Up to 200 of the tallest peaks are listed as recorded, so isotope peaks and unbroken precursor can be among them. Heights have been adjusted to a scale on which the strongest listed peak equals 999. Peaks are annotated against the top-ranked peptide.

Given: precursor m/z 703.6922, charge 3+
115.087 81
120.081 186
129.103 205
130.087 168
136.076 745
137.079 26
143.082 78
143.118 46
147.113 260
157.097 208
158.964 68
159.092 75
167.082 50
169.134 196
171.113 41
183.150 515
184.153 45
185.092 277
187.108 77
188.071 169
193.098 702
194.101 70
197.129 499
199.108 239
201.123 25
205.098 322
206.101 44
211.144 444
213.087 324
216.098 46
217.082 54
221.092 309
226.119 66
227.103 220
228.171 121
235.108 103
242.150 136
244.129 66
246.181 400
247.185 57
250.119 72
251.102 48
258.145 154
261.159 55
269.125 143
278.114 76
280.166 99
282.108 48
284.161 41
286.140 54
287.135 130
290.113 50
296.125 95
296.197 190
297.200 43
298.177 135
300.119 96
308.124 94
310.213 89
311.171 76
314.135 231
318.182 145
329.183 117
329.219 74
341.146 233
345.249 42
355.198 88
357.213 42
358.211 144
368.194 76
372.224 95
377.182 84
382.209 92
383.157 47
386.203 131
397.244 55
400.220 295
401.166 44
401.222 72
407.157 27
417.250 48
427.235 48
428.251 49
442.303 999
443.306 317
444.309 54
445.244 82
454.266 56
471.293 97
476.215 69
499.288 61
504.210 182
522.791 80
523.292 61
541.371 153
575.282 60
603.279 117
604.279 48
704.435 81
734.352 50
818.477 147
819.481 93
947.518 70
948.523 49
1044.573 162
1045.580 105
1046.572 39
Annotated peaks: 120.08 immonium F, 129.10 y1-H2O, 130.09 y1-NH3, 136.08 immonium Y, 137.08 immonium Y isotope, 147.11 y1, 193.10 a2, 194.10 a2 isotope, 221.09 b2, 228.17 y2-H2O, 246.18 y2, 247.19 y2 isotope, 280.17 internal-SPL-H2O, 282.11 internal-SPD-H2O, 290.11 b3-H2O, 296.13 internal-PDT-H2O, 296.20 internal-VPV, 297.20 internal-VPV isotope, 298.18 internal-SPL, 300.12 internal-SPD, 308.12 b3, 314.14 internal-PDT, 341.15 internal-PEN, 345.25 y3, 358.21 internal-PLF, 377.18 internal-NYV, 401.17 internal-SPDT, 407.16 internal-ENY, 442.30 y4, 443.31 y4 isotope, 444.31 y4 2nd isotope, 445.24 internal-SPLF, 504.21 internal-PENY, 522.79 y9²⁺, 523.29 y9²⁺ isotope, 541.37 y5, 603.28 internal-PENYV, 604.28 internal-PENYV isotope, 734.35 b7-H2O, 818.48 y7, 819.48 y7 isotope, 947.52 y8, 948.52 y8 isotope, 1044.57 y9, 1045.58 y9 isotope
Plausible peptides:
#1 GYSPLFSPDTPENYVPVVK (confidence 99%)
Calculated monoisotopic mass: 2108.0466 Da | Matched intensity: 51% | Backbone bonds with an ion: 10 of 18 | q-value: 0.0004 | Order not shown by the fragments: G1-Y2, P4-T10, N13-Y14

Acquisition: Proteins were digested with trypsin. Acquired on Q Exactive.